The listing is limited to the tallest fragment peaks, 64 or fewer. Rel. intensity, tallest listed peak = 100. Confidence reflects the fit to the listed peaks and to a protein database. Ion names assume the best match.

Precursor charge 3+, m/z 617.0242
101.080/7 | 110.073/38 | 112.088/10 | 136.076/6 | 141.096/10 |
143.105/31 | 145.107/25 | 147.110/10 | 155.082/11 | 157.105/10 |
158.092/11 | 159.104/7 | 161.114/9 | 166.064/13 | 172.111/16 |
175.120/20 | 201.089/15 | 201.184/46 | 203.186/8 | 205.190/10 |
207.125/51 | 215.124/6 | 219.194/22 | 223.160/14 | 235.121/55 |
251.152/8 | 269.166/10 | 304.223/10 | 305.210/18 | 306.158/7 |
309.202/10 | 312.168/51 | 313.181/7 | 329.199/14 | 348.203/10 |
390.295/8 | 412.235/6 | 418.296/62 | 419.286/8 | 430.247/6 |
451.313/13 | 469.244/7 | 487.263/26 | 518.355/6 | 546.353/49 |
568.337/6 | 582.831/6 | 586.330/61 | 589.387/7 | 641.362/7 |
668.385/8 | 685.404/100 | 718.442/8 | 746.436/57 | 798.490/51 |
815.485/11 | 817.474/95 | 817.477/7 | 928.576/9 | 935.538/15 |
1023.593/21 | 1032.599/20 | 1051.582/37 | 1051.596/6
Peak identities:
imm H	110.073
imm R-NH3	112.088
PG internal	155.082
y1-NH3	158.092
y1	175.120
AE internal	201.089
PH-CO internal	207.125
PH internal	235.121
HI internal	251.152
APH internal	306.158
y3-NH3	312.168
y3	329.199
PHI internal	348.203
a1	390.295
y4-H2O	412.235
b1	418.296
y4	430.247
y5-H2O	469.244
y5	487.263
a2	518.355
b2	546.353
b8 2+	582.831
y6	586.330
a3	589.387
y7-NH3	668.385
y7	685.404
a4	718.442
b4	746.436
y8	798.490
b5	817.474
y9	935.538
a7	1023.593
y10	1032.599
b7	1051.582
Plausible peptides:
  [iTRAQ8plex]-LQAEAPHIVVGTPGR, probability 99%
Monoisotopic mass: 1848.0524 Da; Mass error: -0.9 ppm; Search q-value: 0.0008; Protein: Eukaryotic initiation factor 4A-II (EIF4A2, Q14240); Protein positions: 148-162

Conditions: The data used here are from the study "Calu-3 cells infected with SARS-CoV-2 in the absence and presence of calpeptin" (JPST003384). The material is from Homo sapiens. Recorded for this sample: strain: Calu-3; material: cells. The sample was digested using trypsin. Source instrument: TripleTOF 5600.